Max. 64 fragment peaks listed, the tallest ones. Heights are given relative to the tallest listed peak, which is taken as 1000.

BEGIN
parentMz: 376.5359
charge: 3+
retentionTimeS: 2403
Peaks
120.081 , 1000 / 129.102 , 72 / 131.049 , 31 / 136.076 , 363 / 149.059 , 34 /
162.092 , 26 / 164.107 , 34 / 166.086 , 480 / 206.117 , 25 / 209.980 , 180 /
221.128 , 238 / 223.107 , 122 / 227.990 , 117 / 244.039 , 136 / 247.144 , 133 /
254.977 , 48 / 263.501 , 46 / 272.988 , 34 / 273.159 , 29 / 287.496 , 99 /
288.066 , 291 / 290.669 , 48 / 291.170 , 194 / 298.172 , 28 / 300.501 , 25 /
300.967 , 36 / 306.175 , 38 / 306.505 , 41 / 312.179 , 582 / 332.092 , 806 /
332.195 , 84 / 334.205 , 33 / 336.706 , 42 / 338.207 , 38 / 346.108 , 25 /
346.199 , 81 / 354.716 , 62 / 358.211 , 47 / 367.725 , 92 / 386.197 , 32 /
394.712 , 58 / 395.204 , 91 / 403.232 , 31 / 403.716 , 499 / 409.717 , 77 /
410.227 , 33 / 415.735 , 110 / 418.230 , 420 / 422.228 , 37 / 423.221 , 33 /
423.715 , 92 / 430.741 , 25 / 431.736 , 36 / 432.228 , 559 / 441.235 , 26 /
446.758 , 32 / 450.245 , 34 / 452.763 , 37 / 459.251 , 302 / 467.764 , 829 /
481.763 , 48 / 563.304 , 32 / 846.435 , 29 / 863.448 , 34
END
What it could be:
1) SYRRKDGVF [very high, 99%]
PTMs: none
Precursor error: -2.2 ppm
Cleavages seen: 5 of 8
Source protein: Large ribosomal subunit protein uL14 (RPL23, P62829)
Location: 87-95
Protein's organism: Homo sapiens
Stretches of unproven order: S1-R4
Explained peaks: 120.081 [immonium F], 136.076 [immonium Y], 166.086 [y1], 223.107 [a2], 247.144 [y2-H2O], 346.199 [b5²⁺], 394.712 [b6-H2O²⁺], 395.204 [b6-NH3²⁺], 403.716 [b6²⁺], 423.221 [b7-H2O²⁺], 423.715 [b7-NH3²⁺], 430.741 [y7-NH3²⁺], 432.228 [b7²⁺], 481.763 [b8²⁺], 563.304 [b4], 863.448 [b7]

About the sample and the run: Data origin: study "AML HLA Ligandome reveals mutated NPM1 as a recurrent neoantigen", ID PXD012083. The sample under study is from Homo sapiens. Sample conditions: material: peripheral blood mononuclear cells; clinical group: acute myeloid leukemia; extract: HLA-bound peptides (immunoprecipitation). The peptides were analyzed without enzymatic digestion. MS2 fragmentation method: HCD.